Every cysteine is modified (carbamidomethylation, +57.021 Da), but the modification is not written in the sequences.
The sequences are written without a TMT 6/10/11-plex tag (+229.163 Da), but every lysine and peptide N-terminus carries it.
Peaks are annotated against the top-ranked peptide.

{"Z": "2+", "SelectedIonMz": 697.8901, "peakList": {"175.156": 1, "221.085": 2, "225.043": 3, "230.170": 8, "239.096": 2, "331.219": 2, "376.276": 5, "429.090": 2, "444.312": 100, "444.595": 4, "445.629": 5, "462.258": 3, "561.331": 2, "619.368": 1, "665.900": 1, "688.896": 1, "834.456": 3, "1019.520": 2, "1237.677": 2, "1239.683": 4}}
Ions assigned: 230.17 (cleaved tag) | 331.22 (b1) | 376.28 (y1) | 462.26 (b2) | 561.33 (b3) | 619.37 (y3) | 688.90 (p-H2O++) | 834.46 (y5) | 1019.52 (b7)
Call: TMVSQQDK
Confidence: 0.90
Theoretical neutral mass: 1393.7641 Da | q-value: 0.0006 | Species: Rattus norvegicus | Precursor neutral mass: 1393.766 Da | Stretches of unproven order: S4-Q5, Q6-D7

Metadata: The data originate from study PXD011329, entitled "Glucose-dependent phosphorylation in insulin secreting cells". Biological source: Rattus norvegicus. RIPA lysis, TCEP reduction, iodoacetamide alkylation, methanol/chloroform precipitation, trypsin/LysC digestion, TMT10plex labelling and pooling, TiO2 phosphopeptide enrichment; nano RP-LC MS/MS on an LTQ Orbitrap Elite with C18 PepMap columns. Conditions of this sample: strain: INS-1E; material: cell lysate; medium: Krebs-Ringer bicarbonate HEPES buffer; multiplexed conditions: high glucose 16.7 mM and low glucose 2.5 mM at 5, 30 and 60 min. The peptides come from proteins digested with trypsin. Instrument of acquisition: LTQ Orbitrap Elite.